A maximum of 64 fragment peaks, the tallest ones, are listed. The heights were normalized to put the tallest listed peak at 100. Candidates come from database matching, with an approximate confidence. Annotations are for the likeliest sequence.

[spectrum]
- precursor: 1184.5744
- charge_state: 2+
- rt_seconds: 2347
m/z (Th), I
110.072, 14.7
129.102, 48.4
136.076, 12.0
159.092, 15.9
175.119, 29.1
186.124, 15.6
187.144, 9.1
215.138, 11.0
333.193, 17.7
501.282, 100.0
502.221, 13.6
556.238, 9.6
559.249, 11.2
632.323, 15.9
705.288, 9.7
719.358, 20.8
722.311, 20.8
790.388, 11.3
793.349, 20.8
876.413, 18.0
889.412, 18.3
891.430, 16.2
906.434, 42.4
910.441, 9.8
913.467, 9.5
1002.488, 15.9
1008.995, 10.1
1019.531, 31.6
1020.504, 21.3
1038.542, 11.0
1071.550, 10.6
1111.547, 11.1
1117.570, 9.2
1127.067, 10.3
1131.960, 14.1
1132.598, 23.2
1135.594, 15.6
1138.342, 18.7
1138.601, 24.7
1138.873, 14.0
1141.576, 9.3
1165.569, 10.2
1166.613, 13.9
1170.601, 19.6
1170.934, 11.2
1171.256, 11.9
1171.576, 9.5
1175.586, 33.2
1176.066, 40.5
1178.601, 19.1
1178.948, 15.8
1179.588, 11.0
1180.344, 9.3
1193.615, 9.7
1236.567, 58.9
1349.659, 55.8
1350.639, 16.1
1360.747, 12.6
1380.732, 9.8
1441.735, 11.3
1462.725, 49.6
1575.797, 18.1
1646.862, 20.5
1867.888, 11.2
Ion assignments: y2 +WK (333.19); y4 +PA (501.28); y5 +M (632.32); y6 +S (719.36); y7 +A (790.39); y8 +T (891.43); y11 +SEE (1236.57); y12 +I (1349.66); y13 +I (1462.73); y14 +I (1575.80); y15 +A (1646.86); y21 2+ (1127.07); b5 (502.22); b6 +G (559.25); b7 +Y (722.31); b8 +A (793.35); b9 +I (906.43); b10 +I (1019.53); b11 +I (1132.60); b18 (1867.89); b21 2+ +PAW (1111.55); y1-H2O (129.10); b7-NH3 (705.29); b9-NH3 (889.41); b10-NH3 (1002.49); precursor-H2O 2+ (1175.59); precursor-NH3 2+ (1176.07); int(GK) (186.12); imm Y (136.08); imm W (159.09)
Peptide: DSGKNGYAIIISEETASMPAWK [0.90]
Modified residues: none | Elemental formula: C104H162N26O35S | Theoretical neutral mass: 2367.1417 Da | Precursor error: -3.1 ppm | Bond coverage: 15 of 21 | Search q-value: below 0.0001 | From protein: Peptidase M16 domain protein (Amuc_0576, B2UPD6) | Residues: 951-972 | Order not fixed by the main ion series: S2-N5, S12-E14, P19-A20

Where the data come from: The sample originates from Akkermansia muciniphila ATCC BAA-835. The sample: strain: MucT (ATCC BAA-835); material: cells; medium: basal medium; treatment: vehicle control; time: 21 h. For digestion, trypsin was used. Spectra were recorded on Orbitrap Exploris 480 using HCD fragmentation.